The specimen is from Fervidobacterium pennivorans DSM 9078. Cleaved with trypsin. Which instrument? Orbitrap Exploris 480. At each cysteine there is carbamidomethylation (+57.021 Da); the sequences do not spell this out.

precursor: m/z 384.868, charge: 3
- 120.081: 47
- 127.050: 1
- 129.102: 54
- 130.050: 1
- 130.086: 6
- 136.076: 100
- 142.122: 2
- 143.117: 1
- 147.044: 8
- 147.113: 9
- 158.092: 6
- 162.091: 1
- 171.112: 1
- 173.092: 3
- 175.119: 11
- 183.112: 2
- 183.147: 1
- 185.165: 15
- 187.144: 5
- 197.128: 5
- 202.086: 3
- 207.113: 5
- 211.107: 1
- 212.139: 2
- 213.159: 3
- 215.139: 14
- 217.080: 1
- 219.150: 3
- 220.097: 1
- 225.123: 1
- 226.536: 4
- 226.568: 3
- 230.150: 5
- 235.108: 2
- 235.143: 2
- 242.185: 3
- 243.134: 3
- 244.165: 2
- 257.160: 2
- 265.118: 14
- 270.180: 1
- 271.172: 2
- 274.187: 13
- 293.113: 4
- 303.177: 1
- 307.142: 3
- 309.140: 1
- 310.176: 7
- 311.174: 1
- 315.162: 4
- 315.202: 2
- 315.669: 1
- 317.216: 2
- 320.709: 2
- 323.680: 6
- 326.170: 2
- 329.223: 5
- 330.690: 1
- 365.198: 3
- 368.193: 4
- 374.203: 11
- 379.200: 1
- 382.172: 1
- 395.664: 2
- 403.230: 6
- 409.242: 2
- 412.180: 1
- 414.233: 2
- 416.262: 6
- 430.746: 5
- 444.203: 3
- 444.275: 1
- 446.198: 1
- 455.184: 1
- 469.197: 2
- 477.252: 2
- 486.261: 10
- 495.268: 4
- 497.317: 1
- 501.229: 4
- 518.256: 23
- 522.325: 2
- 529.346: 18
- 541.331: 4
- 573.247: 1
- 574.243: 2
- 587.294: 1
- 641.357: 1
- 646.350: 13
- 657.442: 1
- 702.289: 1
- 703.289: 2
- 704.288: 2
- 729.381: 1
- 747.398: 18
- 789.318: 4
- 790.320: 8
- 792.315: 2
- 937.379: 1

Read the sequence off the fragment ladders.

Precursor: m/z 384.868; charge: 3+; neutral mass: 1151.582 Da.

y series from the C-terminal end, starting value H2O + H+ (19.018):
y1 175.119: +156.101 = R
y2 274.187: +99.068 = V
y3 403.230: +129.043 = E
y4 518.256: +115.026 = D
y5 646.350: +128.094 = K
y6 747.398: +101.048 = T
What remains between the final y ion and the whole peptide (MH+)? 405.19 = residues left unassigned

What the steps support is [405.19]TKDEVR; they leave the rest open.

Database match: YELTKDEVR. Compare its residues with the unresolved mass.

YEL weighs 405.190, for the gap of 405.19.
The whole peptide comes to 1151.582 Da, against 1151.582 measured.

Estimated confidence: confident
Peak identities: 136.076 -> Imm-Y, 518.256 -> y4, 747.398 -> y6, 215.139 -> internal LT, 265.118 -> a2, 646.350 -> y5, 274.187 -> y2, 175.119 -> y1, 374.203 -> y6++, 486.261 -> y8-H2O++, 323.680 -> y5++, 158.092 -> y1-NH3, 403.230 -> y3, 430.746 -> y7++, 187.144 -> internal LT-CO, 197.128 -> internal LT-H2O, 230.150 -> internal TK, 293.113 -> b2, 495.268 -> y8++, 315.162 -> y5-NH3++, 501.229 -> y4-NH3, 243.134 -> internal EL, 365.198 -> y6-H2O++, 212.139 -> internal TK-H2O, 257.160 -> y2-NH3, 225.123 -> internal EL-H2O, 729.381 -> y6-H2O
Probably co-isolated: LVFSEEHCK, 3+, precursor 383.52. Ions: 147.113 -> y1, 213.159 -> b2, 307.142 -> y2, 444.203 -> y3, 573.247 -> y4, 702.289 -> y5, 789.318 -> y6